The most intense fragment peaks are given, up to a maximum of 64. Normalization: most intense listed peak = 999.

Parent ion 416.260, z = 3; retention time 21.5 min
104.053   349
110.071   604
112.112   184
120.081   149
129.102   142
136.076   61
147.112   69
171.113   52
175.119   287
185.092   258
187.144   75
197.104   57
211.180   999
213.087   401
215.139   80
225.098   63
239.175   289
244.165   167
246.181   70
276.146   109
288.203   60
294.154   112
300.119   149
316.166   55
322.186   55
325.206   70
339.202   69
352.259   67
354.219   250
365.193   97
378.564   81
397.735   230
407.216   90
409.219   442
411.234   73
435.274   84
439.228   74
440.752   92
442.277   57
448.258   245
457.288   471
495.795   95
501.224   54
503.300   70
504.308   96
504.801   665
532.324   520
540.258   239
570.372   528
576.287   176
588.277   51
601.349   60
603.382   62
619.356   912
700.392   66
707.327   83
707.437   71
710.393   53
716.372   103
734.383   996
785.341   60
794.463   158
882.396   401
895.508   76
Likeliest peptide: (+26.02)-LVLTSHLGRPK 0.80
Peak assignments:
110.071 → Imm-H
112.112 → a_1
129.102 → y_1-18
147.112 → y_1
171.113 → internal LG
187.144 → internal LT-28
197.104 → internal SH-28
211.180 → a_2
215.139 → internal LT
225.098 → internal SH
239.175 → b_2
244.165 → y_2
339.202 → b_6^2+
352.259 → b_3
354.219 → y_6^2+
397.735 → y_7^2+
439.228 → internal LTSH
448.258 → y_8^2+
457.288 → y_4
495.795 → y_9-18^2+
504.801 → y_9^2+
570.372 → y_5
707.437 → y_6
794.463 → y_7
895.508 → y_8

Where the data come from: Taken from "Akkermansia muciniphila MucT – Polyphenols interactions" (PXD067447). Material from Akkermansia muciniphila ATCC BAA-835 was analysed. The sample: strain: MucT (ATCC BAA-835); material: cells; medium: basal medium; treatment: vehicle control; time: 21 h. Digestion of the proteins employed trypsin. Spectra were acquired by HCD fragmentation; the instrument was Orbitrap Exploris 480.